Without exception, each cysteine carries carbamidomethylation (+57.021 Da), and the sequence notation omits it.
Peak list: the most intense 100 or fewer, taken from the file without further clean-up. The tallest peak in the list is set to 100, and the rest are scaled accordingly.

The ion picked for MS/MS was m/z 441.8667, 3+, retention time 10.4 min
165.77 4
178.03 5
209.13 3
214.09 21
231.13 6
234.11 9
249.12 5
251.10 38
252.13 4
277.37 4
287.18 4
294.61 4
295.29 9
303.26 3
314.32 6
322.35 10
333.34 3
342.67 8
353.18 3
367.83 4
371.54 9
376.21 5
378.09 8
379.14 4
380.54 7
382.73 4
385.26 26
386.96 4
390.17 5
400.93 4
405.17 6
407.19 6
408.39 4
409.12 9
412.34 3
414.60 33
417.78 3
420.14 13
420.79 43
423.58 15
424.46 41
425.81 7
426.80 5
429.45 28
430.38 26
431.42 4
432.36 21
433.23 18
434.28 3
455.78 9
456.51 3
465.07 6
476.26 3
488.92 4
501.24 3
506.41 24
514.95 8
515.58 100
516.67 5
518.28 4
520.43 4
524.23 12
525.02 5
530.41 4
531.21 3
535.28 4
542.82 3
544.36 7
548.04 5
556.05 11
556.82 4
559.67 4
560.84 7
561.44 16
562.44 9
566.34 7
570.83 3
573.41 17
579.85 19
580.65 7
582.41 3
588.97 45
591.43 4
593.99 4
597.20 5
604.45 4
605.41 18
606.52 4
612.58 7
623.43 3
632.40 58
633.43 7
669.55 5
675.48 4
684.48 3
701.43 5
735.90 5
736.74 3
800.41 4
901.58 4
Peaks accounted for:
- 573.41: y4
- 701.43: y5
- 800.41: y6
- 515.58: y8 2+
- 588.97: y9 2+
- 295.29: b2
- 524.23: b4
- 623.43: b5
- 455.78: y7-H2O 2+
- 378.09: b3-H2O
Top hit: FM(ox)TQVQHCEK
Confidence: 99%
PTMs: oxidation on M2
Theoretical neutral mass: 1322.5747 Da
Intensity explained: 21%
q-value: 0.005
Precursor neutral mass: 1322.578 Da

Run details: For digestion, trypsin was used. Fragmentation = CID. Fragment masses are of low resolution, good to about 0.5 m/z.